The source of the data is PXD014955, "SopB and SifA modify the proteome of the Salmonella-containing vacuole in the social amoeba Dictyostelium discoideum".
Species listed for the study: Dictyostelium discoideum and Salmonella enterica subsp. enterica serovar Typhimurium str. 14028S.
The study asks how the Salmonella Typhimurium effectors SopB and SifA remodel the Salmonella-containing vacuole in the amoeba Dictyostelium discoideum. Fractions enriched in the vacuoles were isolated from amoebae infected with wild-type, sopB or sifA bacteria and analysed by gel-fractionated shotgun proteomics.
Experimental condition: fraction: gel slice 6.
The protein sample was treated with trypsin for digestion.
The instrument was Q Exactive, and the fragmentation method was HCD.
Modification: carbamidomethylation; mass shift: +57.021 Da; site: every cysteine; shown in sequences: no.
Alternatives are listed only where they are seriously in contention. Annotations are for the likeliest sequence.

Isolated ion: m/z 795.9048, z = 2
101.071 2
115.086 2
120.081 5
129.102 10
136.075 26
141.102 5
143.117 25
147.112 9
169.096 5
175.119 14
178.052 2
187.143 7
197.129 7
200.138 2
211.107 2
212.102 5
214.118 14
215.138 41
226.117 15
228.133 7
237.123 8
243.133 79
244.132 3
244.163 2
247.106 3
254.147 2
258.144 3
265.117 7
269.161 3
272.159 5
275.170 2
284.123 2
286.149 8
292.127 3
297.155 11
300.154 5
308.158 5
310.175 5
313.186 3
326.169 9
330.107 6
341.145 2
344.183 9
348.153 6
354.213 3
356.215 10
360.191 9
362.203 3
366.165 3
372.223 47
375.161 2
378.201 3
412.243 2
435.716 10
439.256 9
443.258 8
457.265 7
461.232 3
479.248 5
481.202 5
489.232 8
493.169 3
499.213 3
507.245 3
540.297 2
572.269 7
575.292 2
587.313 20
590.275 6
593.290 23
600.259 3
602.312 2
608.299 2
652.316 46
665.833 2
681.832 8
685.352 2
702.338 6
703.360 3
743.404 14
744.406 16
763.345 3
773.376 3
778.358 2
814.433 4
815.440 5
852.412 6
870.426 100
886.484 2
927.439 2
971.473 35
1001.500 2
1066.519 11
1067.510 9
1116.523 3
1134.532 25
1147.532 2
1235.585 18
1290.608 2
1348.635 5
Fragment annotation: y1 +K (147.112) | y2 +Q (275.170) | y3 +P (372.223) | y4 +A (443.258) | y6 +GS (587.313) | y7 +D (702.338) | y8 +A (773.376) | y9 +P (870.426) | y9(2+) (435.716) | y10 +T (971.473) | y11 +Y (1134.532) | y12 +T (1235.585) | b2 +LE (243.133) | b3 +L (356.215) | b4 +T (457.265) | y1-H2O (129.102) | y2-NH3 (258.144) | y3-H2O (354.213) | y9-H2O (852.412) | y11-H2O (1116.523) | y13-H2O(2+) (665.833) | b4-H2O (439.256) | b5-H2O (602.312) | b6-H2O (703.360) | a2 (215.138) | int(PA-CO) (141.102) | int(PA) (169.096) | int(PQ) (226.117) | int(TY-CO) (237.123) | int(TY-H2O) (247.106) | int(TY) (265.117) | int(PAD) (284.123) | int(APQ) (297.155) | int(ELT-H2O) (326.169) | int(PADG) (341.145) | int(ELT) (344.183) | int(TYT-H2O) (348.153) | int(LTY-H2O) (360.191) | int(TYT) (366.165) | int(LTY) (378.201) | int(LTYT) (479.248) | int(PADGSA) (499.213) | int(ELTY) (507.245) | imm. Q (101.071) | imm. Y (136.075)
Proposed sequence: LELTYTPADGSAPQK - 0.99
Mods: none | Molecular formula: C70H111N17O25 | Monoisotopic mass: 1589.7937 Da | Precursor error: +0.8 ppm | Bonds covered: 12 of 14 | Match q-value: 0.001 | From protein: Isocitrate dehydrogenase [NADP] cytoplasmic (idhC, Q75JR3) | Protein positions: 153-167 | Organism: Dictyostelium discoideum | Measured neutral mass: 1589.795 Da | Order not fixed by the main ion series: L1-E2, G10-S11